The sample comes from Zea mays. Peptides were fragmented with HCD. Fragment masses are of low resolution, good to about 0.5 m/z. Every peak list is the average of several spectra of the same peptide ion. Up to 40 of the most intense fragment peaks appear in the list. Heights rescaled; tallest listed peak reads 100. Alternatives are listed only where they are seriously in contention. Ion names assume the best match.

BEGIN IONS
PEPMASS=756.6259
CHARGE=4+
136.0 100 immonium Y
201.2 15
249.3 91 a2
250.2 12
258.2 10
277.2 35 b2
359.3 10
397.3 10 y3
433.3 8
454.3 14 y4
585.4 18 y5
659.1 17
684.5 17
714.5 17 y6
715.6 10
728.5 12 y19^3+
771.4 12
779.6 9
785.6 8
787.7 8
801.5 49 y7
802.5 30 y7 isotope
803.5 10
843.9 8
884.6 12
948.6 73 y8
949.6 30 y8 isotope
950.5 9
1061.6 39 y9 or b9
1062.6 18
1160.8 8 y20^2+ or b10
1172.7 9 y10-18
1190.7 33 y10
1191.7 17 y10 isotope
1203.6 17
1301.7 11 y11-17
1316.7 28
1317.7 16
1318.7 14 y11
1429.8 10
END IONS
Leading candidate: LYISNLHYGVTSEDLQELFSEMGHLK
Confidence: 0.99
Modifications: none; Elemental formula: C136H207N33O43S; Monoisotopic mass: 3022.4746 Da; Backbone bonds with an ion: 10 of 25